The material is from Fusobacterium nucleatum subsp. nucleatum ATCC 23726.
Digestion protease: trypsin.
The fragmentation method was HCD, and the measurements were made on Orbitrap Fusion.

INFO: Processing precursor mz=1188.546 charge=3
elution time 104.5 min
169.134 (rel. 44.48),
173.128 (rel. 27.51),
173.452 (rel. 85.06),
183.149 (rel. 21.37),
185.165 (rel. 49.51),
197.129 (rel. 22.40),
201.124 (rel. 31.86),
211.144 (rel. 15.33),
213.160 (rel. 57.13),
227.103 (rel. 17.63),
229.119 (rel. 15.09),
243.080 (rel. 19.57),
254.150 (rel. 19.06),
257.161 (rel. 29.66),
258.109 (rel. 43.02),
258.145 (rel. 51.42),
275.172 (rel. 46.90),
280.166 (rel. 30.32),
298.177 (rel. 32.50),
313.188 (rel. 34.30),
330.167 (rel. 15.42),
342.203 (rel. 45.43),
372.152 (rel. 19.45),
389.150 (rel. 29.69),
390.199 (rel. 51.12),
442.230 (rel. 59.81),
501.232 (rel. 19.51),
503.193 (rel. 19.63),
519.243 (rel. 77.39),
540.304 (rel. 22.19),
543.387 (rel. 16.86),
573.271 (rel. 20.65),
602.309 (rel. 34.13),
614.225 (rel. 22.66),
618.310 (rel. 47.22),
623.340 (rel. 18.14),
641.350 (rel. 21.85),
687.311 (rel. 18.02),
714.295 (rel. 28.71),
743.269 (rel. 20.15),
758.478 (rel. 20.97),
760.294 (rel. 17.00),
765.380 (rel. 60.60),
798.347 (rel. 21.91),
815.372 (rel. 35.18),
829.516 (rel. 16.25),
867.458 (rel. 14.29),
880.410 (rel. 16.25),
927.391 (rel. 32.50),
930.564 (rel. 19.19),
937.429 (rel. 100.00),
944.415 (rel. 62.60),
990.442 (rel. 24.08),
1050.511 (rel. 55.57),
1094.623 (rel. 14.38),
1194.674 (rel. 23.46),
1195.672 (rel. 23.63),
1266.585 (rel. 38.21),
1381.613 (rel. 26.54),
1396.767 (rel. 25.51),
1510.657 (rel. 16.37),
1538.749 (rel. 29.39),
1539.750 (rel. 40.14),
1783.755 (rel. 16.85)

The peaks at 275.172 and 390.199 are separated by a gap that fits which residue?
The match is aspartate (D): gap 115.027, residue mass 115.027.

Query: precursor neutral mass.
First m/z − 1.00728, then × 3: 3562.616 Da.

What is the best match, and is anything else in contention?
AIQEMNQEPISLETPVGSEEDSELGDFVEDQK, high, 99%

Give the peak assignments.
169.134  internal PV-CO
173.128  internal IS-CO
183.149  internal PI-CO
197.129  internal PV
201.124  internal IS
211.144  internal PI
227.103  internal EP
229.119  internal VE
254.150  internal PVG
257.161  y2-H2O+
258.109  internal QE
258.145  y2-NH3+
275.172  y2+
280.166  internal PIS-H2O
298.177  internal PIS
313.188  b3+
330.167  internal SLE
372.152  internal NQE
389.150  internal QEM
390.199  y3+
442.230  b4+
501.232  y4-H2O+
503.193  internal QEMN
519.243  y4+
540.304  internal PISLE
573.271  b5+
618.310  y5+
641.350  internal PISLET
687.311  b6+
765.380  y6+
798.347  b7-NH3+
815.372  b7+
880.410  y7+
927.391  b8-NH3+
937.429  y8+
944.415  b8+
990.442  y18++
1050.511  y9+
1266.585  y11+
1381.613  y12+
1510.657  y13+
1783.755  y16+
Probably mixed in: LVEMQSEGGAAGTVHGSLQAGALTTTYTASQGLLLK, charge 3, m/z 1187.61; its peaks: b2+ 213.160, b3+ 342.203, y5+ 543.387, y7+ 758.478, y8+ 829.516, y9+ 930.564, y11+ 1194.674, y13+ 1396.767